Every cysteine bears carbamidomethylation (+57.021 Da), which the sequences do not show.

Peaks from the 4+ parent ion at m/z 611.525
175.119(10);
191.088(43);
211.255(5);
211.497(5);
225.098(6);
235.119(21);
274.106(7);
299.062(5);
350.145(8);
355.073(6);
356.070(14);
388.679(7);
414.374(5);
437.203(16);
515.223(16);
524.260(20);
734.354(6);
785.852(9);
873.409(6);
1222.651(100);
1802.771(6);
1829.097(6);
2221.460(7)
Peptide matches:
* NERDPHTPHHPHDPHDPHDR [probable, 90%]
Mods: none | Monoisotopic mass: 2442.0710 Da | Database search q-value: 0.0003 | Protein match: RNA polymerase sigma factor SigF (sigF3, A0ABY3Z0P2) | Residues: 54-73
Marked peaks:
175.119(10) (y1);
191.088(43) (unassigned);
211.255(5) (unassigned);
211.497(5) (unassigned);
225.098(6) (unassigned);
235.119(21) (unassigned);
274.106(7) (unassigned);
299.062(5) (unassigned);
350.145(8) (internal DPH);
355.073(6) (unassigned);
356.070(14) (unassigned);
388.679(7) (y6^2);
414.374(5) (unassigned);
437.203(16) (y7^2);
515.223(16) (b4);
524.260(20) (y4);
734.354(6) (unassigned);
785.852(9) (b13^2);
873.409(6) (unassigned);
1222.651(100) (unassigned);
1802.771(6) (unassigned);
1829.097(6) (unassigned);
2221.460(7) (unassigned)

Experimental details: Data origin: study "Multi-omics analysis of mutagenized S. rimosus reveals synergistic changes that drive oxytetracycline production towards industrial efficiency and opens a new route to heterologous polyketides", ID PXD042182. Sample origin: Streptomyces rimosus subsp. rimosus. Experimental condition: material: cells. The peptides come from proteins digested with trypsin. Recorded on Q Exactive HF. These are deconvoluted peaks, so an ion of higher charge, the precursor included, can appear at its 1+ m/z.